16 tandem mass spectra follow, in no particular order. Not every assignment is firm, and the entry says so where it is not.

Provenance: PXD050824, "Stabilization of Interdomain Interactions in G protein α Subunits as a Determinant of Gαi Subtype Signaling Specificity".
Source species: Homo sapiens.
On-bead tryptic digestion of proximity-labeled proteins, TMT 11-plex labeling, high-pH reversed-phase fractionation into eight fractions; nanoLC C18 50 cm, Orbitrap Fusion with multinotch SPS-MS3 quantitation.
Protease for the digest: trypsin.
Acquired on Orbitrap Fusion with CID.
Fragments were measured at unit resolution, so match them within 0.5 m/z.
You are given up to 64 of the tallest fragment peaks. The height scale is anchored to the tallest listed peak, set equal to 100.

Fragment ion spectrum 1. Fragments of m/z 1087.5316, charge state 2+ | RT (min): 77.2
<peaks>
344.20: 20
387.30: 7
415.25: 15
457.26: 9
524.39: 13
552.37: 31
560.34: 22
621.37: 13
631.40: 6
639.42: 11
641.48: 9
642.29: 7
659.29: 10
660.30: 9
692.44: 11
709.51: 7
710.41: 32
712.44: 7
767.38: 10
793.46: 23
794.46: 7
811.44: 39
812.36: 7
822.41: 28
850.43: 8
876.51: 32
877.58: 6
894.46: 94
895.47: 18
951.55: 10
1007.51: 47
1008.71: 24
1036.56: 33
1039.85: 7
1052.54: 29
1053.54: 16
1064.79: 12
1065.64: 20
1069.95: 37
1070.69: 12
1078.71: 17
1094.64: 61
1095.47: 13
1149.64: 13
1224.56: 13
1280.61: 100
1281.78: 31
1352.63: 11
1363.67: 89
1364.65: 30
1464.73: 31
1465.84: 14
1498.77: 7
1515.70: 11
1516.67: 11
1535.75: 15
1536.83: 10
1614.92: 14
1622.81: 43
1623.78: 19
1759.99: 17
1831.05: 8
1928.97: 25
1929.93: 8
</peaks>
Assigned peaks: 560.34 (y(6)); 659.29 (y(7)); 822.41 (y(8)); 1007.51 (y(10)); 1094.64 (y(11)); 1280.61 (y(12)); 1363.67 (y(13)); 1464.73 (y(14)); 1535.75 (y(15)); 1622.81 (y(16)); 1759.99 (y(17)); 1831.05 (y(18)); 344.20 (b(1)); 415.25 (b(2)); 552.37 (b(3)); 639.42 (b(4)); 710.41 (b(5)); 811.44 (b(6)); 894.46 (b(7)); 1224.56 (b(10)); 1352.63 (b(11)); 1515.70 (b(12)); 1614.92 (b(13)); 1928.97 (b(17)); 621.37 (b(4)-H2O); 692.44 (b(5)-H2O); 793.46 (b(6)-H2O); 876.51 (b(7)-H2O); 1149.64 (b(9)-H2O); 1498.77 (b(12)-NH3); 387.30 (a(2)); 524.39 (a(3)); 1052.54 (a(8)); 1078.71 (parent-H2O++); 812.36 (b(6) isotope); 895.47 (b(7) isotope); 1008.71 (y(10) isotope); 1095.47 (y(11) isotope); 1281.78 (y(12) isotope); 1364.65 (y(13) isotope); 1465.84 (y(14) isotope); 1516.67 (b(12) isotope); 1536.83 (y(15) isotope); 1623.78 (y(16) isotope); 1929.93 (b(17) isotope)
Match: [TMT6plex]-NAHSATT[Dehydrated]WSGQYVGGAEAR [high]
Monoisotopic mass: 2173.0504 Da
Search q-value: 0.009

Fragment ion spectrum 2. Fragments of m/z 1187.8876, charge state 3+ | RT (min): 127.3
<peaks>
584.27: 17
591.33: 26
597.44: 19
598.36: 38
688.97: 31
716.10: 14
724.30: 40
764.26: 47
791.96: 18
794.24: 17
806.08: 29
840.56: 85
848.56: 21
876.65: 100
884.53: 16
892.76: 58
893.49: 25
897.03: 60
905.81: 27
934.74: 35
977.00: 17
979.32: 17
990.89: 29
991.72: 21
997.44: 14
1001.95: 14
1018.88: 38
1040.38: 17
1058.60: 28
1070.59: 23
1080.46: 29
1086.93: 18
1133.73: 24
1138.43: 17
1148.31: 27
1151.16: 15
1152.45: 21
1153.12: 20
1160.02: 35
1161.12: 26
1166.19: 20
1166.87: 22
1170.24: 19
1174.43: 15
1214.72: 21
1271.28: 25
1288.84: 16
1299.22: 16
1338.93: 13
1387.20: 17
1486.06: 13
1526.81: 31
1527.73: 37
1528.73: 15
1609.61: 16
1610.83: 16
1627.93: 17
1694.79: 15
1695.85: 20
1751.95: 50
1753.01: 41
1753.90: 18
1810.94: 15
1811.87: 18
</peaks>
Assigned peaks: 1214.72 (y(8)); 1526.81 (y(11)); 764.26 (y(11)++); 1694.79 (y(13)); 1751.95 (y(14)); 876.65 (y(14)++); 977.00 (y(16)++); 1609.61 (y(27)++); 688.97 (b(10)++); 724.30 (b(11)++); 806.08 (b(12)++); 1810.94 (b(14)); 905.81 (b(14)++); 934.74 (b(15)++); 1018.88 (b(17)++); 1174.43 (b(20)++); 897.03 (b(14)-H2O++); 1527.73 (y(11) isotope); 1695.85 (y(13) isotope); 1753.01 (y(14) isotope); 1811.87 (b(14) isotope)
Match: [TMT6plex]-N[Deamidated]SM[Oxidation]HVDMADEAYSIGPAPSQQSYLSMEK[TMT6plex] [very low]; else [TMT6plex]-N[Deamidated]SMHVDM[Oxidation]ADEAYSIGPAPSQQSYLSMEK[TMT6plex] [very low]
These differ only in where the modification sits.

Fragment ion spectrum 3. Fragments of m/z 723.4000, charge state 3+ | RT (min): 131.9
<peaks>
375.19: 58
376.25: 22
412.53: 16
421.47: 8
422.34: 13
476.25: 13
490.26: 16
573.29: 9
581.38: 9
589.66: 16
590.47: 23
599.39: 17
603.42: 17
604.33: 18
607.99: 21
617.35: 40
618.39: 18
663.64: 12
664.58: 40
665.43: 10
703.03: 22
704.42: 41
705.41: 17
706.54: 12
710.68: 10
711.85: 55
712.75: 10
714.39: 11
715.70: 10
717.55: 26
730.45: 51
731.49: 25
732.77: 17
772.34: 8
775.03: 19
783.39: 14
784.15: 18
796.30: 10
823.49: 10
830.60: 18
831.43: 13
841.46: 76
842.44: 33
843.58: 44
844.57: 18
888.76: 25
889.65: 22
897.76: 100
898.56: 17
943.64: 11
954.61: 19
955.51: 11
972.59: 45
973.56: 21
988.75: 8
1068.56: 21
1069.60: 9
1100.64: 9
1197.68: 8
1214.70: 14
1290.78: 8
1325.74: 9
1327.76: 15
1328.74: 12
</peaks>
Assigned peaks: 375.19 (y(3)); 490.26 (y(4)); 603.42 (y(5)); 704.42 (y(6)); 841.46 (y(7)); 421.47 (y(7)++); 954.61 (y(8)); 1068.56 (y(9)); 1325.74 (y(11)); 663.64 (y(11)++); 617.35 (b(5)); 730.45 (b(6)); 843.58 (b(7)); 972.59 (b(8)); 1100.64 (b(9)); 1214.70 (b(10)); 607.99 (b(10)++); 1327.76 (b(11)); 664.58 (b(11)++); 783.39 (b(13)++); 897.76 (b(15)++); 823.49 (y(7)-H2O); 988.75 (b(17)-H2O++); 717.55 (parent-H2O+++); 618.39 (b(5) isotope); 705.41 (y(6) isotope); 731.49 (b(6) isotope); 842.44 (y(7) isotope); 844.57 (b(7) isotope); 955.51 (y(8) isotope); 973.56 (b(8) isotope); 1069.60 (y(9) isotope); 1328.74 (b(11) isotope)
Match: [TMT6plex]-SAGTALLEQNLHTLDSLR [very high]
Monoisotopic mass: 2167.1800 Da
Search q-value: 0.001

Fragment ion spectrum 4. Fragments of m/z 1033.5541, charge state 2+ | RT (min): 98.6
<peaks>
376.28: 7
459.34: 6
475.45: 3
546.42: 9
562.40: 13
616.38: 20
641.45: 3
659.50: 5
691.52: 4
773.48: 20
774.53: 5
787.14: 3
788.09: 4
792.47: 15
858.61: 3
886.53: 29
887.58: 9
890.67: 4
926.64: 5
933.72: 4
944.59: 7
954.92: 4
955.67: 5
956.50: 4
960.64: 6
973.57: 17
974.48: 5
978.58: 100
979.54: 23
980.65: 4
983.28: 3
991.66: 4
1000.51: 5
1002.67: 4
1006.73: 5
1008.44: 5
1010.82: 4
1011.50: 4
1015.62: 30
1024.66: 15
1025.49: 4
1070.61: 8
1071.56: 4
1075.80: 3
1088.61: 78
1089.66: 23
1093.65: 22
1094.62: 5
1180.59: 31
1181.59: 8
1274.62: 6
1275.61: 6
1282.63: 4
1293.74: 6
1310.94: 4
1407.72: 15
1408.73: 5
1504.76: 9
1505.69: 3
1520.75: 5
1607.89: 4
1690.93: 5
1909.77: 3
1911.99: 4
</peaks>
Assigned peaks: 376.28 (y(1)); 475.45 (y(2)); 562.40 (y(3)); 691.52 (y(4)); 792.47 (y(5)); 978.58 (y(7)); 1093.65 (y(8)); 1180.59 (y(9)); 1293.74 (y(10)); 1407.72 (y(11)); 1520.75 (y(12)); 1607.89 (y(13)); 459.34 (b(3)); 546.42 (b(4)); 659.50 (b(5)); 773.48 (b(6)); 886.53 (b(7)); 973.57 (b(8)); 1088.61 (b(9)); 1274.62 (b(11)); 1504.76 (b(13)); 1690.93 (b(15)); 960.64 (y(7)-H2O); 1275.61 (y(10)-H2O); 641.45 (b(5)-H2O); 955.67 (b(8)-H2O); 1070.61 (b(9)-H2O); 858.61 (a(7)); 1024.66 (parent-H2O++); 887.58 (b(7) isotope); 974.48 (b(8) isotope); 979.54 (y(7) isotope); 1089.66 (b(9) isotope); 1094.62 (y(8) isotope); 1181.59 (y(9) isotope); 1408.73 (y(11) isotope); 1505.69 (b(13) isotope)
Match: [TMT6plex]-AASSLNLSN[Deamidated]GETESVK[TMT6plex] [very high]
Monoisotopic mass: 2065.0945 Da
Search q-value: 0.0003

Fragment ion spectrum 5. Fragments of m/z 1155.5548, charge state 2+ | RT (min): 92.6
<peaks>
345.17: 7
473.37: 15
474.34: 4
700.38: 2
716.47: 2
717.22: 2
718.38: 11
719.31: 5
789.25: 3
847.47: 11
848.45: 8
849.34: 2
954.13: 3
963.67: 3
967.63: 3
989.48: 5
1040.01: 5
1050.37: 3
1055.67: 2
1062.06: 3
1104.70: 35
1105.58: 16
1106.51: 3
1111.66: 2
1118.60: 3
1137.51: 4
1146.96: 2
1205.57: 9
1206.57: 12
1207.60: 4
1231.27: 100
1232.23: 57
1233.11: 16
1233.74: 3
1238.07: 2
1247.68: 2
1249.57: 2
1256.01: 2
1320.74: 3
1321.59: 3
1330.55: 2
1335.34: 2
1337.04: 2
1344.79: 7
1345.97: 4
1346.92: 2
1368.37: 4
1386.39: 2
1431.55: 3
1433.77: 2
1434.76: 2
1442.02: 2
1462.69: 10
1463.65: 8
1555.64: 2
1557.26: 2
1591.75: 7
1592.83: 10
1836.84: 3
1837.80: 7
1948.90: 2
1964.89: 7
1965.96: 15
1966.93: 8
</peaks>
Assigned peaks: 473.37 (y(2)); 716.47 (y(4)); 847.47 (y(5)); 1118.60 (y(8)); 1205.57 (y(9)); 1320.74 (y(10)); 1433.77 (y(11)); 1591.75 (y(13)); 1964.89 (y(17)); 345.17 (b(1)); 718.38 (b(5)); 789.25 (b(6)); 989.48 (b(8)); 1104.70 (b(9)); 1462.69 (b(13)); 1836.84 (b(16)); 700.38 (b(5)-H2O); 1330.55 (b(12)-NH3); 474.34 (y(2) isotope); 719.31 (b(5) isotope); 1105.58 (b(9) isotope); 1321.59 (y(10) isotope); 1463.65 (b(13) isotope)
Match: [TMT6plex]-N[Deamidated]GSNDASLDSGVDMNEPK[TMT6plex] selected as M+1 [high]
Monoisotopic mass: 2308.0895 Da

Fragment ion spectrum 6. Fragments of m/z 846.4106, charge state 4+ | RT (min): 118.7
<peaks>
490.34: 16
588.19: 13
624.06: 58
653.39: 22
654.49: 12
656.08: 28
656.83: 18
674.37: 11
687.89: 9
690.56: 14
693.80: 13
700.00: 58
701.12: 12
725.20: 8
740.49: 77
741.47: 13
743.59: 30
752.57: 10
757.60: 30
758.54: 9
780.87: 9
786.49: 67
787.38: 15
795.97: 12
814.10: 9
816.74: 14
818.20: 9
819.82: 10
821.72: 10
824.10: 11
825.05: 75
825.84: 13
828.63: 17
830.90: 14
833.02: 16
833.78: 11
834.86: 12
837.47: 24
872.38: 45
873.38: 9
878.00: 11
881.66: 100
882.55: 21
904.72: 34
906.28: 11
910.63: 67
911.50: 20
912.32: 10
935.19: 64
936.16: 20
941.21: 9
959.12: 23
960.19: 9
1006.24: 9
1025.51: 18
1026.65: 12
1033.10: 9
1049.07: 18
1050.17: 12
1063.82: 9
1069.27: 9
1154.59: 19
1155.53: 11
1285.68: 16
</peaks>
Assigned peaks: 490.34 (y(4)); 653.39 (y(5)); 740.49 (y(6)); 910.63 (y(8)); 1025.51 (y(9)); 1154.59 (y(10)); 1285.68 (y(11)); 757.60 (y(13)++); 687.89 (b(11)++); 878.00 (b(14)++); 935.19 (b(15)++); 624.06 (b(15)+++); 1049.07 (b(17)++); 700.00 (b(17)+++); 786.49 (b(19)+++); 825.05 (b(20)+++); 881.66 (b(22)+++); 654.49 (y(5) isotope); 741.47 (y(6) isotope); 911.50 (y(8) isotope); 1026.65 (y(9) isotope); 1155.53 (y(10) isotope)
Match: [TMT6plex]-RAPLSEGPHSLGC[Carbamidomethyl]YNPMMEDGISYTTLR selected as M+1 [very high]
Monoisotopic mass: 3380.6155 Da
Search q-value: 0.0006

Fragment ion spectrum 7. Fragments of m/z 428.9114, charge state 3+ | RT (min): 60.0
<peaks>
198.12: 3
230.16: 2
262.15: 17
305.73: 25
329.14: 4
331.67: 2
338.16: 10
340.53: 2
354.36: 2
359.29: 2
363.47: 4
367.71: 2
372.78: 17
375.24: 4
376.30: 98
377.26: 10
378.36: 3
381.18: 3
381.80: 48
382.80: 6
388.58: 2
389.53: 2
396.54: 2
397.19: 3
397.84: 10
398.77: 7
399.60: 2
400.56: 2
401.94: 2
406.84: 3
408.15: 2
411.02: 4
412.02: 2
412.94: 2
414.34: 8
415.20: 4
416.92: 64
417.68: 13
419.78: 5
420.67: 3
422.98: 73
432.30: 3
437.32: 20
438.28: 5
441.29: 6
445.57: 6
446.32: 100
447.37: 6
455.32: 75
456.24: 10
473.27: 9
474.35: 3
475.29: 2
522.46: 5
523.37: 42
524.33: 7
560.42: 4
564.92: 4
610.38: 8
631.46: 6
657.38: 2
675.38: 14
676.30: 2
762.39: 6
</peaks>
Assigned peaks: 376.30 (y(1)); 523.37 (y(2)); 262.15 (y(2)++); 610.38 (y(3)); 305.73 (y(3)++); 406.84 (y(5)++); 473.27 (b(2)); 560.42 (b(3)); 675.38 (b(4)); 338.16 (b(4)++); 762.39 (b(5)); 381.80 (b(5)++); 397.84 (y(5)-H2O++); 657.38 (b(4)-H2O); 372.78 (b(5)-H2O++); 446.32 (b(6)-H2O++); 455.32 (b(6)++ or b(2)-H2O); 422.98 (parent-H2O+++); 377.26 (y(1) isotope); 474.35 (b(2) isotope); 524.33 (y(2) isotope); 676.30 (b(4) isotope)
Match: K[TMT6plex]DSDSFK[TMT6plex] [low]; else [TMT6plex]-KDSDSFK[TMT6plex] [very low]
These differ only in where the modification sits.

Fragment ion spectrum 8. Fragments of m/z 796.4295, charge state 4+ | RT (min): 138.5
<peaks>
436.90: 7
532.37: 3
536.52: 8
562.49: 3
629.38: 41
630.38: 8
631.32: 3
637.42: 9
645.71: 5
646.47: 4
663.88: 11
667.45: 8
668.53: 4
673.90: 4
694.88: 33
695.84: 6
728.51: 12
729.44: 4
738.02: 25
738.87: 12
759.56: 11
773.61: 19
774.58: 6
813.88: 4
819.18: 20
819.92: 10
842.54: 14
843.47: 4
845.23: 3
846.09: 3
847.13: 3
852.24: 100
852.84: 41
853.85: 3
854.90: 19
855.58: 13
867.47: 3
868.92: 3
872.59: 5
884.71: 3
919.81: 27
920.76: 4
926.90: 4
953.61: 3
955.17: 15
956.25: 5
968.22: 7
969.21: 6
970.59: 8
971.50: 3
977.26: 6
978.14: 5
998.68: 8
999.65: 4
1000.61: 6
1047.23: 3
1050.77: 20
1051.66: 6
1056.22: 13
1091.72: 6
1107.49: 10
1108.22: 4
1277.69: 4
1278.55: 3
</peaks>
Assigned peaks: 532.37 (y(4)); 629.38 (y(5)); 728.51 (y(6)); 842.54 (y(7)); 970.59 (y(8)); 667.45 (b(7)++); 977.26 (b(12)++); 1050.77 (b(13)++); 1107.49 (b(14)++); 630.38 (y(5) isotope); 729.44 (y(6) isotope); 843.47 (y(7) isotope); 971.50 (y(8) isotope)
Match: [TMT6plex]-EK[TMT6plex]PYFPIPEEYTFIQNVPLEDR [high]
Monoisotopic mass: 3181.6741 Da

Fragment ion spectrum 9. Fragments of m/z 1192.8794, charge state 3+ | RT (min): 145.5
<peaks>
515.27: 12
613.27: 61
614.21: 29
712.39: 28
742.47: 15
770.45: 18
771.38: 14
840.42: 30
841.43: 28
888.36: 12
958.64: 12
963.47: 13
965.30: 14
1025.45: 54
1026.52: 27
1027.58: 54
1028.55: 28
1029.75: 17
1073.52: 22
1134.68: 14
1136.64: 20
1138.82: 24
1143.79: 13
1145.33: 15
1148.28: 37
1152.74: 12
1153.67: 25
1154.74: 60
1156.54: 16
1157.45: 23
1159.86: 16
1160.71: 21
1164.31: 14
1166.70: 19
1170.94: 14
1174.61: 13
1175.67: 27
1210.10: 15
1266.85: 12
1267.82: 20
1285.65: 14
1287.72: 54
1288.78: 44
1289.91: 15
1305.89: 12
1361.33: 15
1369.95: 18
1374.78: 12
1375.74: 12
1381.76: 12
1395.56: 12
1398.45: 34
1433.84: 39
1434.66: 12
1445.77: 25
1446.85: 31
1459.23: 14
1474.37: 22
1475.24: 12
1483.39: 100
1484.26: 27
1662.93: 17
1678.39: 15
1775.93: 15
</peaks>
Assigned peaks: 613.27 (y(5)); 712.39 (y(6)); 840.42 (y(8)); 1025.45 (y(10)); 1156.54 (y(11)); 1285.65 (y(12)); 958.64 (y(18)++); 1145.33 (y(22)++); 1375.74 (y(26)++); 770.45 (b(6)); 1027.58 (b(9)); 1174.61 (b(10)); 1287.72 (b(11)); 1374.78 (b(12)); 1445.77 (b(13)); 515.27 (y(5)-H3PO4); 1136.64 (y(22)-H2O++); 1267.82 (b(23)-H2O++); 742.47 (y(8)-H3PO4 or a(6)); 614.21 (y(5) isotope); 1026.52 (y(10) isotope); 1028.55 (b(9) isotope); 1288.78 (b(11) isotope)
Match: [TMT6plex]-DAPSGIGSIFLSASELEDGSEEMGQGAVSSS[Phospho]PR [moderate]; else [TMT6plex]-DAPSGIGSIFLSASELEDGSEEMGQGAVSS[Phospho]SPR [very low]; else [TMT6plex]-DAPSGIGSIFLSASELEDGSEEMGQGAVS[Phospho]SSPR [very low]
These differ only in where the modification sits.

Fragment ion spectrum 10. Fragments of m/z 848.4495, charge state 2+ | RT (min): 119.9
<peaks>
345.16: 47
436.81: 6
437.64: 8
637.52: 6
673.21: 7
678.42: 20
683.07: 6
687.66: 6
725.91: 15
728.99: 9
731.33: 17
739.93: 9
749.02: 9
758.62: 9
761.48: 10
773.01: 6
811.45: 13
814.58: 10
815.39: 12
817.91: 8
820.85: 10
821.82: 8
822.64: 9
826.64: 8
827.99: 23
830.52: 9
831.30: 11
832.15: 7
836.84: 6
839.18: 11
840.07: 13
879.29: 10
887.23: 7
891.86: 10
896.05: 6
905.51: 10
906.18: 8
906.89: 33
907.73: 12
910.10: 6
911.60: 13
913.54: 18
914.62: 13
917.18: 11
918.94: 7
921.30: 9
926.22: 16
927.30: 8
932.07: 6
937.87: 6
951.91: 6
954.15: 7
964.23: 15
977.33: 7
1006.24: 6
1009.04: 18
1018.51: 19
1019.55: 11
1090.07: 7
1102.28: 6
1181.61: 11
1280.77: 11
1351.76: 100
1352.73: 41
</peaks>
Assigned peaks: 1018.51 (y(10)); 1181.61 (y(11)); 1351.76 (y(13)); 345.16 (b(1)); 678.42 (b(4)); 1280.77 (b(10)); 1019.55 (y(10) isotope); 1352.73 (y(13) isotope)
Match: [TMT6plex]-N[Deamidated]GLYPAYTGLPGSR [low]

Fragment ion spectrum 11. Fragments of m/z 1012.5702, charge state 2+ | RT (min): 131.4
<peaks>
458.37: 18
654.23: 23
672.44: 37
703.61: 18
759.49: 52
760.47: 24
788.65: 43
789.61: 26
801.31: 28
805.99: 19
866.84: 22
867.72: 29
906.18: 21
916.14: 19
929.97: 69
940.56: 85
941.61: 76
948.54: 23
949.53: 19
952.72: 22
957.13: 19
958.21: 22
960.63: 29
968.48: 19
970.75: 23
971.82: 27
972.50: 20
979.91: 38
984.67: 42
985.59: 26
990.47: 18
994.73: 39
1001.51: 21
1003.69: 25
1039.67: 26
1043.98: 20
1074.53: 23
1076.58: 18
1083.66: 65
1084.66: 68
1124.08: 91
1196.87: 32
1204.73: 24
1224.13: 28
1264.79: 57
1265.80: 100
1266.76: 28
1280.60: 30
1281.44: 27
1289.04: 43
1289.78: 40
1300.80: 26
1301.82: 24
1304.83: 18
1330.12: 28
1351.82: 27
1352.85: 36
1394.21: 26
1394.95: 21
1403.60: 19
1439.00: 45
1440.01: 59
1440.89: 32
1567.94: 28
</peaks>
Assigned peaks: 940.56 (y(8)); 1039.67 (y(9)); 1264.79 (y(12)); 1351.82 (y(13)); 672.44 (b(4)); 759.49 (b(5)); 984.67 (b(8)); 1083.66 (b(9)); 760.47 (b(5) isotope); 985.59 (b(8) isotope)
Match: [TMT6plex]-NLSQSPGAVPQALVAWR selected as M+1 [moderate]

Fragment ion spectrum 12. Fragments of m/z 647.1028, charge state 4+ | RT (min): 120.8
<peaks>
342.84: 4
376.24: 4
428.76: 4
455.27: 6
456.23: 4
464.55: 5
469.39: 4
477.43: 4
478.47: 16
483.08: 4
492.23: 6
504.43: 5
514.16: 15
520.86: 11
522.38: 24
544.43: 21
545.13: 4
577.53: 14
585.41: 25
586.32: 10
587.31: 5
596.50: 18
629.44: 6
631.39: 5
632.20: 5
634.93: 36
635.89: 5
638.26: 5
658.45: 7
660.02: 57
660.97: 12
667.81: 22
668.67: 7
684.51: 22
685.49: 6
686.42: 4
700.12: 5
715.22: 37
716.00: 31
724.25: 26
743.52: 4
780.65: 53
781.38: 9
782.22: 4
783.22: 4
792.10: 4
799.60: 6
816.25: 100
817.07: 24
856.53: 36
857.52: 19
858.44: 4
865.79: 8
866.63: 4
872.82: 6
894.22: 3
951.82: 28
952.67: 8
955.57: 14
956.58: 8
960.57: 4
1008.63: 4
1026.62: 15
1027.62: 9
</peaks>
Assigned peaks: 658.45 (y(6)); 631.39 (y(11)++); 660.02 (y(12)++); 724.25 (y(13)++); 780.65 (y(14)++); 520.86 (y(14)+++); 816.25 (y(15)++); 544.43 (y(15)+++); 865.79 (y(16)++); 577.53 (y(16)+++); 894.22 (y(17)++); 951.82 (y(18)++); 634.93 (y(18)+++); 667.81 (y(19)+++); 585.41 (b(3)); 684.51 (b(4)); 799.60 (b(5)); 856.53 (b(6)); 955.57 (b(7)); 478.47 (b(7)++); 1026.62 (b(8)); 1008.63 (b(8)-H2O); 586.32 (b(3) isotope); 685.49 (b(4) isotope); 857.52 (b(6) isotope); 956.58 (b(7) isotope); 1027.62 (b(8) isotope)
Match: [TMT6plex]-LLEVN[Deamidated]GVALQGAEHHEAVEALR [high]
Monoisotopic mass: 2584.3812 Da
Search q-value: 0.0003

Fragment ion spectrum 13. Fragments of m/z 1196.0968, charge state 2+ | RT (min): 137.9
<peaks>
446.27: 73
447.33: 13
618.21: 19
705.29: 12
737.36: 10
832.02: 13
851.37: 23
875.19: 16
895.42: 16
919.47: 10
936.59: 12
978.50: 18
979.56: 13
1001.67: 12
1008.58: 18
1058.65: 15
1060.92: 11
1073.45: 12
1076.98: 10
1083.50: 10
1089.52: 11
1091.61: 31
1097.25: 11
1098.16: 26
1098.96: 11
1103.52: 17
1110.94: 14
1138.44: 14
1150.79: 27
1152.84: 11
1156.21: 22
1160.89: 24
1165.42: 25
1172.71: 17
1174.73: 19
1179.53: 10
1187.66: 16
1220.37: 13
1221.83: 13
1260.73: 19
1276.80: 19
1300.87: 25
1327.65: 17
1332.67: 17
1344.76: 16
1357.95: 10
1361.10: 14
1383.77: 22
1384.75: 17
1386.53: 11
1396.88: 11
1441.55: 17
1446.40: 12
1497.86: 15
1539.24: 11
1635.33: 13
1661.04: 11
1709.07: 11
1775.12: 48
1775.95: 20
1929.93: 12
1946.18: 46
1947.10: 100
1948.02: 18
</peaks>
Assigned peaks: 737.36 (y(7)); 978.50 (y(9)); 1091.61 (y(10)); 1383.77 (y(12)); 1946.18 (y(17)); 446.27 (b(2)); 618.21 (b(4)); 895.42 (b(6)); 1008.58 (b(7)); 447.33 (b(2) isotope); 979.56 (y(9) isotope); 1384.75 (y(12) isotope)
Match: [TMT6plex]-TN[Deamidated]GDNYLYEIQLSSITSSR [high]
Monoisotopic mass: 2390.1804 Da

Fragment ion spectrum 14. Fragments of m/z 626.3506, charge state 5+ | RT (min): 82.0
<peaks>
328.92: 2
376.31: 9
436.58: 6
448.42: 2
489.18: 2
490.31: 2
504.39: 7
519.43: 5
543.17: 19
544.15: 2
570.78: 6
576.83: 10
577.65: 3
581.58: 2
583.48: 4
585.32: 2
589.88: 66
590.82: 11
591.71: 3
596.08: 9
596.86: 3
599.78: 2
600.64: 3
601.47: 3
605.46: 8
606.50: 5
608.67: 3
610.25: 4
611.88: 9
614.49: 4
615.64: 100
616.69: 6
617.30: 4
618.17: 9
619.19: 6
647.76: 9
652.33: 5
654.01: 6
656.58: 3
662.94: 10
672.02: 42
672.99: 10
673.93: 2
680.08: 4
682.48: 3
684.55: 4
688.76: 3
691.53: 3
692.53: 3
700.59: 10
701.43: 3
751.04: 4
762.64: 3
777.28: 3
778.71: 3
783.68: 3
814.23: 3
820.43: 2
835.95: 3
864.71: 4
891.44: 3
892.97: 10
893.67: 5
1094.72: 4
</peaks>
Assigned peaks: 376.31 (y(1)); 504.39 (y(2)); 605.46 (y(3)); 692.53 (y(4)); 672.02 (b(9)++); 864.71 (b(14)++); 892.97 (b(15)++)
Match: [TMT6plex]-VLGQSSSK[TMT6plex]PAAAATGPPPGN[Deamidated]TSSTQK[TMT6plex] [very low]; else [TMT6plex]-VLGQ[Deamidated]SSSK[TMT6plex]PAAAATGPPPGNTSSTQK[TMT6plex] [very low]
These differ only in where the modification sits.

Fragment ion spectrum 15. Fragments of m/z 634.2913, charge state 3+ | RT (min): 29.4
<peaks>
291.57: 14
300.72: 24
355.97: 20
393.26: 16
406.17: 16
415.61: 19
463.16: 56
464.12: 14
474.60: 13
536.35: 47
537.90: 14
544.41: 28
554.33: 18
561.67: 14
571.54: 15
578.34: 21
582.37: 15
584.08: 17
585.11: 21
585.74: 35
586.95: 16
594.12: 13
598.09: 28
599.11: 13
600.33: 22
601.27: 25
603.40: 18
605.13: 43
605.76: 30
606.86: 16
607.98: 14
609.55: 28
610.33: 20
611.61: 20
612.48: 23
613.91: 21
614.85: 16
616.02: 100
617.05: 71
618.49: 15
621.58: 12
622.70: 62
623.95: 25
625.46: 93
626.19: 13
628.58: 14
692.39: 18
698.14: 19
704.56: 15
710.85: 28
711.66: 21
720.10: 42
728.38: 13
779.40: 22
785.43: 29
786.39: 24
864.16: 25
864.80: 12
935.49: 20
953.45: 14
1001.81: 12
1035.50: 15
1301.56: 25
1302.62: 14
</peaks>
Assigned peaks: 406.17 (y(4)); 463.16 (y(5)); 600.33 (y(6)); 300.72 (y(6)++); 728.38 (y(7)); 785.43 (y(8)); 393.26 (y(8)++); 1035.50 (y(10)); 561.67 (y(11)++); 605.13 (y(12)++); 692.39 (b(6)); 779.40 (b(7)); 953.45 (b(9)); 1301.56 (b(12)); 720.10 (b(13)++); 864.16 (b(17)++); 935.49 (b(9)-H2O); 578.34 (b(11)-H2O++); 710.85 (b(13)-H2O++); 628.58 (parent-H2O+++); 464.12 (y(5) isotope); 1302.62 (b(12) isotope)
Match: [TMT6plex]-GSSSGSSSSYGQHGSGSR [very high]
Monoisotopic mass: 1899.8510 Da
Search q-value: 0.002

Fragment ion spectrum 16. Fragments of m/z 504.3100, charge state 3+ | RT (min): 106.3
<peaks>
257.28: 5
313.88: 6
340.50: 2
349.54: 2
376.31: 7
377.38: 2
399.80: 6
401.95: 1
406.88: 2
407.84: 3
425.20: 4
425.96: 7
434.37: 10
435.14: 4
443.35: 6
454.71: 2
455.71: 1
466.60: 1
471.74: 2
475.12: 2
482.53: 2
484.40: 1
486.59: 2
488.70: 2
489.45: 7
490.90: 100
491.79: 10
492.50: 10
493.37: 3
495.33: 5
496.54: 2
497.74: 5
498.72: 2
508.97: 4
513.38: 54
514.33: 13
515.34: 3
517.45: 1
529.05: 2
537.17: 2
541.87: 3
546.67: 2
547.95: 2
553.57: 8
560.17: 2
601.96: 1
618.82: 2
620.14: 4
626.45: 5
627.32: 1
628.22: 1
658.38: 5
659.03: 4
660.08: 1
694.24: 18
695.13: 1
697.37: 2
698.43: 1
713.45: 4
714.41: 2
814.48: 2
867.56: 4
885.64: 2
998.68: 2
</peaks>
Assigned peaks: 513.38 (y(5)); 257.28 (y(5)++); 626.45 (y(6)); 313.88 (y(6)++); 713.45 (y(7)); 407.84 (y(8)++); 697.37 (b(5)); 443.35 (b(7)++); 495.33 (y(5)-H2O); 867.56 (b(7)-H2O); 434.37 (b(7)-H2O++); 490.90 (b(8)-H2O++); 514.33 (y(5) isotope); 627.32 (y(6) isotope); 698.43 (b(5) isotope); 714.41 (y(7) isotope)
Match: [TMT6plex]-APVTVTSLPAGVR[Methyl] [very low]